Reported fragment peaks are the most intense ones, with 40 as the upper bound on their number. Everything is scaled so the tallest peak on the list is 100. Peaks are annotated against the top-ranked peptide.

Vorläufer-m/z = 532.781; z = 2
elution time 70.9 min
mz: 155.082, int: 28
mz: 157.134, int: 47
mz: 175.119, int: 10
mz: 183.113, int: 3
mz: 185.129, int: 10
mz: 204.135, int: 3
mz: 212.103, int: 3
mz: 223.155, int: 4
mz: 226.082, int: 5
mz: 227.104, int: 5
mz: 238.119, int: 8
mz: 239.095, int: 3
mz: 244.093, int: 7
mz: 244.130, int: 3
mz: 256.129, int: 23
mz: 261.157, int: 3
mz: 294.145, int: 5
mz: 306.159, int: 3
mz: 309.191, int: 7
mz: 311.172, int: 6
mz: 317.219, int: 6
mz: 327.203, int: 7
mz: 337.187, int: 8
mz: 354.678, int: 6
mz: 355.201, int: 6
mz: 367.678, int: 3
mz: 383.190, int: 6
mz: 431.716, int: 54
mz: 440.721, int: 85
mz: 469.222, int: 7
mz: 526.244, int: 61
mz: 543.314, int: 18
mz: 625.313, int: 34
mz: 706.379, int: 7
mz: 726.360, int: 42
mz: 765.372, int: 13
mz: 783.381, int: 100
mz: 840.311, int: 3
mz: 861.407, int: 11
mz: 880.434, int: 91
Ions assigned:
y7: 783.381
y8: 880.434
y8²⁺: 440.721
y4: 526.244
y8-H2O²⁺: 431.716
a2: 157.134
y6: 726.360
y5: 625.313
int. PG: 155.082
int. PGT: 256.129
y7-H2O: 765.372
y1: 175.119
b2: 185.129
int. PGT-H2O: 238.119
y3: 469.222
y6-H2O²⁺: 354.678
y7-H2O²⁺: 383.190
y2: 306.159
Leading candidate: AIPGTVGYMR
Est. probability: 0.99
PTMs: none
Formula: C47H77N13O13S
Theoretical neutral mass: 1063.5485 Da
Intensity explained: 83%
Organism: Aquifex aeolicus
Neutral mass: 1063.547 Da

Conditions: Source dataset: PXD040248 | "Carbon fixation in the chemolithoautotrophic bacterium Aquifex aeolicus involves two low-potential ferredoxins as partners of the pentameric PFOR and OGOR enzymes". The sample material stems from Aquifex aeolicus. Shotgun proteomic profiling of the chemolithoautotrophic hyperthermophile Aquifex aeolicus grown on hydrogen, thiosulfate and CO2, to check which carbon fixation enzymes (reverse TCA cycle, putative Wood-Ljungdahl-like pathway) are produced. These two runs are duplicate total-protein extracts prepared with the S-Trap method; there is no experimental contrast. The sample: strain: VF5; material: cells; medium: SME mineral medium with thiosulfate under H2/CO2; time: late exponential phase; extract: total protein extract (5% SDS), S-Trap digestion. The protease used was trypsin. Setup: Q Exactive, HCD.